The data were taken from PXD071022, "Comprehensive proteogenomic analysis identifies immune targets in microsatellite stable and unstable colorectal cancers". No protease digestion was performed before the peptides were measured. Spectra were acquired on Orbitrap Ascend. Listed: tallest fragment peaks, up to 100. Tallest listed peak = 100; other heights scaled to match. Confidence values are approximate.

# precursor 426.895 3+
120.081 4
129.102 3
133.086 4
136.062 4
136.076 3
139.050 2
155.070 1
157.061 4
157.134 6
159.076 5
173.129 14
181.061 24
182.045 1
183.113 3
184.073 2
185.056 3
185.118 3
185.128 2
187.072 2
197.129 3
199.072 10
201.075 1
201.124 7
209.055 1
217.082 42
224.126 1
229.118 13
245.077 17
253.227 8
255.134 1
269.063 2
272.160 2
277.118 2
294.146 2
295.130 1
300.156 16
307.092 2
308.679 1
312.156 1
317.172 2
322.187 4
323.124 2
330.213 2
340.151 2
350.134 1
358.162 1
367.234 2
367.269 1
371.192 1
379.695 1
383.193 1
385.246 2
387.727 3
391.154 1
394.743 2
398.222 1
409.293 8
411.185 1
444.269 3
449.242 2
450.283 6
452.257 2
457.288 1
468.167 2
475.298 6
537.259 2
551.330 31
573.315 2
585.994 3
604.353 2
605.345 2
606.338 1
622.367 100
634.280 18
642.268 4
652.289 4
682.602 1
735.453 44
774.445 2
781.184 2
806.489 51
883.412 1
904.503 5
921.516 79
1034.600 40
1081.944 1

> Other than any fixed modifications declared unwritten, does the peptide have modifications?
No, nothing to report.

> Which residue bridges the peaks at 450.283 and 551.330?
They sit 101.047 apart, and that matches threonine (T) (residue mass 101.048).

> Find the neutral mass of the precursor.
It is 1277.663 Da, since (m/z − 1.00728) × 3 gives that value.

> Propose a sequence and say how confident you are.
DEIDAIATKRF
Chance of being right: 99%
Competing matches: none close

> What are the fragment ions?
{"120.08": "imm F", "157.13": "internal AI-CO", "159.08": "internal DA-CO", "185.13": "internal AI", "187.07": "internal DA", "201.12": "internal ID-CO", "217.08": "a2", "229.12": "internal ID", "245.08": "b2", "300.16": "internal IDA", "322.19": "y2", "340.15": "b3-H2O", "358.16": "b3", "371.19": "internal DAIA", "394.74": "y7-H2O²⁺", "450.28": "y3", "452.26": "y8-H2O²⁺", "457.29": "internal ATKR", "551.33": "y4", "573.32": "y10-H2O²⁺", "604.35": "y5-H2O", "605.35": "y5-NH3", "622.37": "y5", "735.45": "y6", "806.49": "y7", "921.52": "y8", "1034.60": "y9"}

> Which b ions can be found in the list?
b2 and b3.

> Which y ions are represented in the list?
y2, y3, y4, y5, y6, y7, y8 and y9.

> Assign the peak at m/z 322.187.
Ion y2 is the peak at m/z 322.187: the last 2 residues (RF), charge 1+.